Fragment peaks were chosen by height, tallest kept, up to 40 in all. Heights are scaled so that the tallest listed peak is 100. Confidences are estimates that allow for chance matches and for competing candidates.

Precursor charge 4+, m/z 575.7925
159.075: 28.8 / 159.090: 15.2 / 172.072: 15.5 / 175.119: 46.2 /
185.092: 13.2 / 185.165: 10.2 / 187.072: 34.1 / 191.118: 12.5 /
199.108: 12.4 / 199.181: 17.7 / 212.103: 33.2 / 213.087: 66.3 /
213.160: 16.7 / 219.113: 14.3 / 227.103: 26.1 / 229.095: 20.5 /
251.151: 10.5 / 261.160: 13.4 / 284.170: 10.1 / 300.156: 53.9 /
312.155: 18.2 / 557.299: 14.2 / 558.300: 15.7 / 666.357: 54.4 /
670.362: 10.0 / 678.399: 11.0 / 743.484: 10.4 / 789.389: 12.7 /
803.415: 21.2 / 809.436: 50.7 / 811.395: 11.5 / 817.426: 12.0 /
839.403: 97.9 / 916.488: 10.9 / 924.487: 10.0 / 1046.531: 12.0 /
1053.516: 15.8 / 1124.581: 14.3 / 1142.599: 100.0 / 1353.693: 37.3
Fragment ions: y2 +HK 284.170, y6 666.357, y7 +H 803.415, y10 +PEI 1142.599, y12 +PN 1353.693, b2 +DA 187.072, b3 +L 300.156, y10-H2O 1124.581, a2 159.075, internal-PDV 312.155
Proposed peptides:
  DALIFAMANPNPEIHPDVAHK, 0.90
Chemical formula: C103H158N28O30S
Calculated mass: 2299.1419 Da
Intensity explained: 37%
Backbone bonds with an ion: 7 of 20
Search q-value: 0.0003
Protein's organism: Streptomyces rimosus

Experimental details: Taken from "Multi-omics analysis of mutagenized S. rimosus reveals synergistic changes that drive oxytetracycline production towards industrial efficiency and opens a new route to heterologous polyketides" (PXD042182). Source species: Streptomyces rimosus subsp. rimosus. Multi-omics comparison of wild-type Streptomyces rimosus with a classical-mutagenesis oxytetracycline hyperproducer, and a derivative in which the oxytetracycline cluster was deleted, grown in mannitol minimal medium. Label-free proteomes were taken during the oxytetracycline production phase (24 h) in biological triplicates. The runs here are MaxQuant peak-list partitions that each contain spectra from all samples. Recorded for this sample: material: cells. The peptides result from digestion with trypsin. The mass spectrometer was Q Exactive HF. Fragments with a clear isotope pattern were recalculated as singly charged ions.